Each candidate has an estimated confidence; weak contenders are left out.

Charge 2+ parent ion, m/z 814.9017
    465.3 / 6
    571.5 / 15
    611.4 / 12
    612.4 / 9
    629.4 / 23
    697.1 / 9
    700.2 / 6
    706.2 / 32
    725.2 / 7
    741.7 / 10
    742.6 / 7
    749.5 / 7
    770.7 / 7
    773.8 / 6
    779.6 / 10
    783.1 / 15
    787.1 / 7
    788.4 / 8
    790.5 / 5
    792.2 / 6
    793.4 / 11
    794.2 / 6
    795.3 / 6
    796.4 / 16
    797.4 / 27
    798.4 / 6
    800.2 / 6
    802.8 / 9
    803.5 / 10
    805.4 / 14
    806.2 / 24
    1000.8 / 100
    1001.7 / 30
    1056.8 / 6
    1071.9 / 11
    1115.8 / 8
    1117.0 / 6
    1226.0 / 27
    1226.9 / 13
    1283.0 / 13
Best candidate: AM(ox)QGPGAPADLENTIK (very likely, 90%)
Elemental formula: C68H113N19O25S | Backbone bonds with an ion: 6 of 15 | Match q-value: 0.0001 | Measured neutral mass: 1627.789 Da
Marked peaks: 611.4 is b7-H2O, 629.4 is b7, 697.1 is y14-H2O^2+, 706.2 is y14^2+, 770.7 is y15-H2O^2+, 779.6 is b9-H2O or y15^2+, 797.4 is b9, 798.4 is b9 iso1, 806.2 is precursor-H2O^2+, 1000.8 is y9, 1001.7 is y9 iso1, 1071.9 is y10, 1226.0 is y12, 1226.9 is y12 iso1, 1283.0 is y13

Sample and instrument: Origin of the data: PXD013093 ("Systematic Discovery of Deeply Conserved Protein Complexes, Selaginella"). The sample analysed here came from Selaginella moellendorffii. Co-fractionation mass spectrometry of a native protein extract from the spike moss Selaginella moellendorffii to discover conserved protein complexes. One extract from green tissue was separated by size exclusion chromatography and by a triple-column ion exchange series, and each fraction was analysed by LC-MS/MS. Sample conditions: run type: fraction series; material: green tissue; extract: native protein extract, size exclusion chromatography; fraction: SEC fraction 20. Digestion was done with trypsin. Data were collected on Orbitrap Fusion Lumos. Fragment tolerance: 0.5 m/z.